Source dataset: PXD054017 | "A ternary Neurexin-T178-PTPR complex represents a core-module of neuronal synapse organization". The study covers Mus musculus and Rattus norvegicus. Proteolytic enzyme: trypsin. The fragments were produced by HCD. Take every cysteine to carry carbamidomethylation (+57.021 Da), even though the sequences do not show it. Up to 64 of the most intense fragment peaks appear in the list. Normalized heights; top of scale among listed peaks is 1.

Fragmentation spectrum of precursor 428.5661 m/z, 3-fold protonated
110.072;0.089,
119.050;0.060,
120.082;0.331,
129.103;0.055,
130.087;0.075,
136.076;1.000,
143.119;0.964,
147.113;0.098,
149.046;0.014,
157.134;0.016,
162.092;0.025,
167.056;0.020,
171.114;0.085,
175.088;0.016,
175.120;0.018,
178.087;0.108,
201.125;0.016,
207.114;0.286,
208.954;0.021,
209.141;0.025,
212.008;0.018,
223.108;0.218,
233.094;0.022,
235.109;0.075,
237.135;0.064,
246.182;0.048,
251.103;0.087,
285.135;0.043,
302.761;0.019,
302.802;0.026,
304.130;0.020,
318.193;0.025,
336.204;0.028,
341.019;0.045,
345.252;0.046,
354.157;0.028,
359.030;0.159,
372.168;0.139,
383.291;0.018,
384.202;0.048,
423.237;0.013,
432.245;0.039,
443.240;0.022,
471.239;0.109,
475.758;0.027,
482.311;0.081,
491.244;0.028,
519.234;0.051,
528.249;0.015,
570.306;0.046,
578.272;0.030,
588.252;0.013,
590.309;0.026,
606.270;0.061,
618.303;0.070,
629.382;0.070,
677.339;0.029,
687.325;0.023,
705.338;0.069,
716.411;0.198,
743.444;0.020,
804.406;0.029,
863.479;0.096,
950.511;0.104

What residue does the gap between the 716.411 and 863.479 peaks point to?
Delta = 147.068; match: phenylalanine (F) (residue mass 147.068).

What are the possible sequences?
GIYSFSFHVVK - almost certain, 99%

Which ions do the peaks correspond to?
ion	m/z
y1	147.113
y2	246.182
y3	345.252
y4	482.311
y5	629.382
y6	716.411
y7	863.479
y7 2+	432.245
y8	950.511
y8 2+	475.758
b2	171.114
y1-H2O	129.103
y1-NH3	130.087
y7-H2O 2+	423.237
a2	143.119
int SF-CO	207.114
int HV-CO	209.141
int YS-CO	223.108
int YS-H2O	233.094
int SF	235.109
int HV	237.135
int YS	251.103
int FH	285.135
int HVV	336.204
int SFH-H2O	354.157
int SFH	372.168
int FHV	384.202
int SFHV	471.239
int FSFH	519.234
immonium H	110.072
immonium F	120.082
immonium Y	136.076